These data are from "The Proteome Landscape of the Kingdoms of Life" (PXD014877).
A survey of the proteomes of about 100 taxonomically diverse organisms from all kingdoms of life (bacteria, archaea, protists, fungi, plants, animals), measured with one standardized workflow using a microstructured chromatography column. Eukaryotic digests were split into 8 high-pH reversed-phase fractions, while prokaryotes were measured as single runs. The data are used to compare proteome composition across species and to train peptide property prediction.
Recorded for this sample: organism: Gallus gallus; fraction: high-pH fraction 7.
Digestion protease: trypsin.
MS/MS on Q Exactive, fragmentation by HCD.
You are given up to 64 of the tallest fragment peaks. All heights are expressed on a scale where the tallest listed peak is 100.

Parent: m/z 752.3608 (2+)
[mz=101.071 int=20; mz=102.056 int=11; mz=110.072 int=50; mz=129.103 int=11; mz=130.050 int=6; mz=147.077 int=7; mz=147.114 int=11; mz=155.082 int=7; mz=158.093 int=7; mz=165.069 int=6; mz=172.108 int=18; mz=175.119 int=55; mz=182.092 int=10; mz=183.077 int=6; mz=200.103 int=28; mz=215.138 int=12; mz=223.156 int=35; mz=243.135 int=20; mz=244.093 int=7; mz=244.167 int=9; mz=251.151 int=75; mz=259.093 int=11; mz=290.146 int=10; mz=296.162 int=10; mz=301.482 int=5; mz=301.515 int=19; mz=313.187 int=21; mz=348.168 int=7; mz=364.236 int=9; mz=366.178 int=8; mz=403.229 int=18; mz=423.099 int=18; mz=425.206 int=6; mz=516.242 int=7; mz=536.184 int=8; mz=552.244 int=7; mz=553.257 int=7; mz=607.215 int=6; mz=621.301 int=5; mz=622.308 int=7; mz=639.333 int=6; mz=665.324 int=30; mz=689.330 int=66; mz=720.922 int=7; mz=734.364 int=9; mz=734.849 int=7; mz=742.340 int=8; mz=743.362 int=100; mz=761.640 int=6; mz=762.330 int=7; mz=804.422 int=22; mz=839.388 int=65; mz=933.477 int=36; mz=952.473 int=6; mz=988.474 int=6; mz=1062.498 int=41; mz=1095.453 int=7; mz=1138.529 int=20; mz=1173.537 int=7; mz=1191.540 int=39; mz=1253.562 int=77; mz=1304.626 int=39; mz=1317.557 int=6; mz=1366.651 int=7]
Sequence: HLN(deam)GELPPEPEDR
Probability correct: 0.98
Not ruled out: none found
Theoretical neutral mass: 1502.7001 Da | Precursor mass error: +4.6 ppm | Explained intensity: 43% | Bonds covered: 9 of 12 | Protein's organism: Gallus gallus | Observed mass: 1502.707 Da
Annotated peaks:
- y1, 175.119
- y2, 290.146
- y4, 516.242
- y6, 742.340
- y7, 839.388
- y8, 952.473
- y10, 1138.529
- y11, 1253.562
- y12, 1366.651
- b2, 251.151
- b3, 366.178
- b5, 552.244
- b6, 665.324
- b9, 988.474
- y1-NH3, 158.093
- b3-H2O, 348.168
- a2, 223.156
- internal-EL-CO, 215.138
- internal-EL, 243.135
- imm. E, 102.056
- imm. H, 110.072
Likely also present: QALEEENSTVIDR, charge 2, m/z 752.37; its peaks: b2 200.103, b3 313.187, y3 403.229, y7 804.422, y11 1304.626